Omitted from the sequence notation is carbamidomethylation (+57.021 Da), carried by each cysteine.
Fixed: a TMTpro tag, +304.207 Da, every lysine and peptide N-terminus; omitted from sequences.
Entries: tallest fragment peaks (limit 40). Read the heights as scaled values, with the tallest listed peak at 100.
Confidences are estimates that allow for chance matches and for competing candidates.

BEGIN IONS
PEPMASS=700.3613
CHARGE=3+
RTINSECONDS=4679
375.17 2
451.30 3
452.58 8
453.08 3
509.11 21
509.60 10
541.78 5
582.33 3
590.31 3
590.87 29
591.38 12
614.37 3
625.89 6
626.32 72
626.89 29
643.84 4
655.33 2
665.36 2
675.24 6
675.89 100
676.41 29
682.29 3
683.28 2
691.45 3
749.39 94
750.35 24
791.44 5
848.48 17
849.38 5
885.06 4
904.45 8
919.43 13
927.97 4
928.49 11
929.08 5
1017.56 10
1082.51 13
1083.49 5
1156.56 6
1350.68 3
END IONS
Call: NAEGDLIYAVPSEGGFR
Match probability: 0.90
Modifications: only the fixed ones
Calculated mass: 2098.0656 Da
Bond coverage: 7 of 16
Protein match: Arginine repressor (argR, A0A291Q3P0)
Protein positions: 73-89
Neutral mass: 2098.062 Da
Peaks accounted for: 375.17 = y7++; 451.30 = y9-H2O++; 509.60 = b7++; 541.78 = y10++; 590.87 = b8++; 591.38 = a3+; 626.32 = b9++; 655.33 = y12++; 675.89 = b10++; 676.41 = b4+; 749.39 = y7+; 750.35 = y7+ 13C; 791.44 = b5+; 848.48 = y8+; 849.38 = y8+ 13C; 904.45 = b6+; 919.43 = y9+; 1017.56 = b7+; 1082.51 = y10+; 1083.49 = y10+ 13C; 1350.68 = b10+

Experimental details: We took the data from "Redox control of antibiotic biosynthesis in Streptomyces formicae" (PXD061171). Taxon: Streptomyces formicae. Recorded for this sample: material: whole-cell biomass; medium: SFM agar; time: 5 days growth. Protein digestion was performed with trypsin. Precursors were fragmented using CID; instrument: Orbitrap Eclipse. Expect fragment mass errors of up to 0.5 m/z.